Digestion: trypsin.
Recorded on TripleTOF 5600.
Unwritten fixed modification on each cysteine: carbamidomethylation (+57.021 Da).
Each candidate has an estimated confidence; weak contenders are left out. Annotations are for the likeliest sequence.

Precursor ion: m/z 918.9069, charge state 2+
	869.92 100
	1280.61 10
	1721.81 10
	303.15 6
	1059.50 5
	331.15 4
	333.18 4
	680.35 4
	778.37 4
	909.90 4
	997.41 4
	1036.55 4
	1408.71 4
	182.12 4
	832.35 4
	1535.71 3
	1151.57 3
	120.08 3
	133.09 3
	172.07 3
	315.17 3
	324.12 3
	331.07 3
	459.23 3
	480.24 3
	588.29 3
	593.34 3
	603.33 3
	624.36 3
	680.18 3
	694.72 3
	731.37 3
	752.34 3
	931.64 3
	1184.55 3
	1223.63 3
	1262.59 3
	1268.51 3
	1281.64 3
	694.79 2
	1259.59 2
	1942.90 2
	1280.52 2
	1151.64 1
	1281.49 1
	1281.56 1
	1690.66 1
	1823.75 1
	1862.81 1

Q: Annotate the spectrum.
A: y3 +EGK 333.18, y4 +F 480.24, y5 +L 593.34, y6 +S 680.35, y9 +ENL 1036.55, y10 +D 1151.57, y11 +E 1280.61, y12 +K 1408.71, y13²⁺ +F 778.37, y3-H2O 315.17, y11-H2O 1262.59, b3-H3PO4 331.15, b4-H3PO4 459.23, b5-H3PO4 588.29, b7-H3PO4 832.35, b9-H3PO4 1059.50, b11-H3PO4 1259.59, b13-H3PO4 1535.71, prec-H3PO4²⁺ 869.92, prec-H2O²⁺ 909.90, F immonium 120.08

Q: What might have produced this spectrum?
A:
  NS[+79.9663]FKEDENLSLFEGK, high, 99%

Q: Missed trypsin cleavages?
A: 1, namely after K4.

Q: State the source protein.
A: Uncharacterized protein AT4g20720 (F21C20.70, Q9SVH5), residues 305 to 319; it is shared, with other genes numbering 6.

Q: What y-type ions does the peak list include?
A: y3, y4, y5, y6, y9, y10, y11, y12 and y13.